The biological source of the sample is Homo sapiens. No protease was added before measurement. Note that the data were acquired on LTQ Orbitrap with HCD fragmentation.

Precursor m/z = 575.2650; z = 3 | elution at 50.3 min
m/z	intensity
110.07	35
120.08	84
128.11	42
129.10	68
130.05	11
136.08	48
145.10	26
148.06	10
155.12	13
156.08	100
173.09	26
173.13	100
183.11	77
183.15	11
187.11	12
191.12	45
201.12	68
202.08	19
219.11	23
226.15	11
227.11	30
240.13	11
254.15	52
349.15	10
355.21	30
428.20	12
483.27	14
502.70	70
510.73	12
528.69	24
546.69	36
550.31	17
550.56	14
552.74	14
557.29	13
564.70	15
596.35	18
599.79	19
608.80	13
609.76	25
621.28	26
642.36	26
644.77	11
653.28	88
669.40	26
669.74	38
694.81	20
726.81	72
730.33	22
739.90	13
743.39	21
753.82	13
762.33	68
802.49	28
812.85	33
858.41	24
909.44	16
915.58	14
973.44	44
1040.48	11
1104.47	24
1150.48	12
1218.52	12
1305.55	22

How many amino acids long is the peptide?
Length: 15 residues.

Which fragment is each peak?
mz,ion
156.08,y(1)
227.11,y(2)
355.21,y(3)
483.27,y(4)
596.35,y(5)
743.39,y(6)
858.41,y(7)
973.44,y(8)
1104.47,y(9)
552.74,y(9)(2+)
1218.52,y(10)
609.76,y(10)(2+)
1305.55,y(11)
653.28,y(11)(2+)
726.81,y(12)(2+)
762.33,y(13)(2+)
812.85,y(14)(2+)
201.12,b(2)
909.44,y(8)-CH4SO
1040.48,y(9)-CH4SO
621.28,y(11)-CH4SO(2+)
644.77,y(11)-NH3(2+)
694.81,y(12)-CH4SO(2+)
730.33,y(13)-CH4SO(2+)
753.82,y(13)-NH3(2+)
183.11,b(2)-H2O
254.15,b(3)-H2O
173.13,a(2)
145.10,internal-TA-CO
173.09,internal-TA
191.12,internal-AF-CO
202.08,internal-SN
219.11,internal-AF
349.15,internal-FSN
110.07,Imm-H
120.08,Imm-F

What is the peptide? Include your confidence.
VTAFSNMDDM[Oxidation]LQKAH (confident, 99%)

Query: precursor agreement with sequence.
Calculated m/z 575.2641 implies an error of +1.5 ppm.

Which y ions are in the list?
y1, y2, y3, y4, y5, y6, y7, y8, y9, y10, y11, y12, y13 and y14.

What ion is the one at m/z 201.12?
The signal at m/z 201.12 is annotated b(2): the first 2 residues (VT), charge 1+.